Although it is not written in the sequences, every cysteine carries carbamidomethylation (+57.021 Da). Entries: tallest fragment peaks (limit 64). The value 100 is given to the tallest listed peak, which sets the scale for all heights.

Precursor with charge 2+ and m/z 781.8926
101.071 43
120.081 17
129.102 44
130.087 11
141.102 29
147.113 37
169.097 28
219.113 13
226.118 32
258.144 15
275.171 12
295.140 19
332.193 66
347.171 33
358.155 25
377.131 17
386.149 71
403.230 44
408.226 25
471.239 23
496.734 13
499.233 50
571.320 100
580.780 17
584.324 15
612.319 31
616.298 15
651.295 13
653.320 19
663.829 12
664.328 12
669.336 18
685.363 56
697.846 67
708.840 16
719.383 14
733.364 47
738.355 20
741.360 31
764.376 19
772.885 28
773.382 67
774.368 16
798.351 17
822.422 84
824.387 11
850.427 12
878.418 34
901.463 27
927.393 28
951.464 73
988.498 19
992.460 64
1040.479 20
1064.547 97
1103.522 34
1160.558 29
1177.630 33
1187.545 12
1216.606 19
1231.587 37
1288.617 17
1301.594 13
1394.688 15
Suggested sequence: PAGCILEHNPAAGQK
Conf.: confident, 99%
Elemental formula: C66H107N21O21S
Bond coverage: 13 of 14
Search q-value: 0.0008
Precursor neutral mass: 1561.771 Da
Termini: one end was not made by the enzyme
Order not fixed by the main ion series: P10-A11
Assignments: 101.07: Imm-Q; 129.10: y1-H2O; 130.09: y1-NH3; 141.10: a2; 147.11: y1; 169.10: b2; 226.12: b3; 258.14: y2-NH3; 275.17: y2; 332.19: y3; 358.16: a4; 386.15: b4; 403.23: y4; 471.24: a5; 496.73: b9 2+; 499.23: b5; 571.32: y6; 580.78: b11 2+; 584.32: a6; 612.32: b6; 616.30: b12 2+; 669.34: y12 2+; 685.36: y7; 697.85: y13 2+; 708.84: b14 2+; 733.36: y14 2+; 741.36: b7; 772.89: p-H2O 2+; 773.38: p-NH3 2+; 822.42: y8; 850.43: a8; 878.42: b8; 951.46: y9; 992.46: b9; 1064.55: y10; 1160.56: b11; 1177.63: y11; 1231.59: b12; 1288.62: b13; 1394.69: y13

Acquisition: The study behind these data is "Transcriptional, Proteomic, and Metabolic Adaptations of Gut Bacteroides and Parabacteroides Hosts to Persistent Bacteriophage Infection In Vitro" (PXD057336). Enzyme used for proteolysis: trypsin. The instrument was Orbitrap Exploris 480, and the fragmentation method was HCD.